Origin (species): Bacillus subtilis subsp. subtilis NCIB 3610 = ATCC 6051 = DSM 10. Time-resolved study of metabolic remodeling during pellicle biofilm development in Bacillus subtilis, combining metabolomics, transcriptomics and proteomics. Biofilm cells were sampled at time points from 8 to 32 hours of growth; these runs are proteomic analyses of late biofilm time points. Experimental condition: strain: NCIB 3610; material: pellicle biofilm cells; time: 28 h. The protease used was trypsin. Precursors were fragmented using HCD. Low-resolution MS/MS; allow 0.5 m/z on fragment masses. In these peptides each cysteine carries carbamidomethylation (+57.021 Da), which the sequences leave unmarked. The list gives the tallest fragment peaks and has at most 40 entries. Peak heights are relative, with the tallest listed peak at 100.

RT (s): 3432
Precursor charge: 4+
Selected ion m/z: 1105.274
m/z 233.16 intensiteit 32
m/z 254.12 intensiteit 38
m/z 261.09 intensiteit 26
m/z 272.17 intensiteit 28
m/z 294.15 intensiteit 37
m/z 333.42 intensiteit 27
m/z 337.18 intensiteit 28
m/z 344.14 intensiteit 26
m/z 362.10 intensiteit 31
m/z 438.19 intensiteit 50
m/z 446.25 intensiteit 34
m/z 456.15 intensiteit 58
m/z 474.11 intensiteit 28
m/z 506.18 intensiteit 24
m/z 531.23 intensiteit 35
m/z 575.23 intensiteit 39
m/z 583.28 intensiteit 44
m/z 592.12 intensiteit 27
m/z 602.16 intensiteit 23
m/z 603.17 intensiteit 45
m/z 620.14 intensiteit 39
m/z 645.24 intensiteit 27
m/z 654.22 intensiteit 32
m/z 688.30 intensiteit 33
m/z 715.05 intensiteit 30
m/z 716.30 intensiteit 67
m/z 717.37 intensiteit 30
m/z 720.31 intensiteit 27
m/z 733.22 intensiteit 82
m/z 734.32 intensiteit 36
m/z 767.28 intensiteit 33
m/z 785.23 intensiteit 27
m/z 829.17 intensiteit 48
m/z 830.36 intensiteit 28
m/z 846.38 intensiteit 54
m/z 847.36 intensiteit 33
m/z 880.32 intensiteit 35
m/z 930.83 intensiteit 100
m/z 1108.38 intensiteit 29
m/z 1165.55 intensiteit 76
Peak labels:
ion	m/z
y4	446.25
y5	583.28
y6	720.31
y7	880.32
b3	272.17
b5	506.18
b6	620.14
b7	733.22
b8	846.38
b6-H2O	602.16
a6	592.12
b7 iso1	734.32
b8 iso1	847.36
Peptide call: LASYANILPSSTTPTIPYTVNTMDEHLDMMMVCHHLDAK
How sure: probable
Chemical formula: C191H301N49O61S5
Calculated mass: 4417.0561 Da
Bond coverage: 9 of 38
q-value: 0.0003
Source protein: Urease subunit alpha (ureC, P77837)
Species: Bacillus subtilis
Observed mass: 4417.067 Da